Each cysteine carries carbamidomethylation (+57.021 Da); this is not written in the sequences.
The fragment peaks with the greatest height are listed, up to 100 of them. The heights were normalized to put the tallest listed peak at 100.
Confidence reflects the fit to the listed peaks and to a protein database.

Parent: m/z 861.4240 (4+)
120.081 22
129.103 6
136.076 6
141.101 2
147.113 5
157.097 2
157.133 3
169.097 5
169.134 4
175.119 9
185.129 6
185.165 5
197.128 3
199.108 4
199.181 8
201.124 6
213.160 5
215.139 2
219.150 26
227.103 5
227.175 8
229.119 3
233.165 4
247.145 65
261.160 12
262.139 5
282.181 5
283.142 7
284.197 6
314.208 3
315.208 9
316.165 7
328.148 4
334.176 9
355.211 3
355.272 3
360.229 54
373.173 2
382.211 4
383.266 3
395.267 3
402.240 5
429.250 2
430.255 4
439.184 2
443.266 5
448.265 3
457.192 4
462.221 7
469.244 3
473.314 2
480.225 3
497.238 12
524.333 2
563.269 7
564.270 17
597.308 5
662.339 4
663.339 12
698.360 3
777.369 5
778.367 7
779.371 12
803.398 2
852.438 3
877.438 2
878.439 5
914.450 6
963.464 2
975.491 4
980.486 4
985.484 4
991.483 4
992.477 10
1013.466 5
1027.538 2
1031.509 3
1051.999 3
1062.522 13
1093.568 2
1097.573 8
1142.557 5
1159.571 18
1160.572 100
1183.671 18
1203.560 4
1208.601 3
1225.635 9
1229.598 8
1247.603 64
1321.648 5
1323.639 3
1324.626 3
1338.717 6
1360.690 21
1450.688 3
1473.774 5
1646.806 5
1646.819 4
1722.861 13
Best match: GEKEEILDLALEPETEPVEGTTSYEQSIAHK
Probability: 0.90
Close rivals: -
PTMs: none; Molecular formula: C149H236N36O57; Intensity explained: 15%; Bond coverage: 10 of 30; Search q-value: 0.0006; Protein match: S1 motif domain-containing protein (SRIMR7_05930, A0ABY3YZI4); Protein positions: 240-270; Protein's organism: Streptomyces rimosus; Precursor neutral mass: 3441.667 Da
Peak annotations: 147.11 is y1; 355.21 is y3; 975.49 is y8; 1062.52 is y9; 1321.65 is y12; 1450.69 is y13; 1646.81 is y15; 1052.00 is y19^2; 914.45 is b8; 1027.54 is b9; 129.10 is y1-H2O; 1247.60 is y11-NH3; 662.34 is b12-NH3^2; 136.08 is Imm-Y

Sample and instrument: The biological source of the sample is Streptomyces rimosus subsp. rimosus. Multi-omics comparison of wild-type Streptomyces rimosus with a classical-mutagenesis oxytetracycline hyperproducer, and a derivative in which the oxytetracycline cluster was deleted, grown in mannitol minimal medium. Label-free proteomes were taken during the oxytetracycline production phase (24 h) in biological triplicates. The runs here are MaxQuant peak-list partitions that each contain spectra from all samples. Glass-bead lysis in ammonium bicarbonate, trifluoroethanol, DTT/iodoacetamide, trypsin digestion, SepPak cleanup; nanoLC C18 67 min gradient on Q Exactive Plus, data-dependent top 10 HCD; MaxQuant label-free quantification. Sample details: material: cells. Digestion of the proteins employed trypsin. These are deconvoluted peaks, so an ion of higher charge, the precursor included, can appear at its 1+ m/z.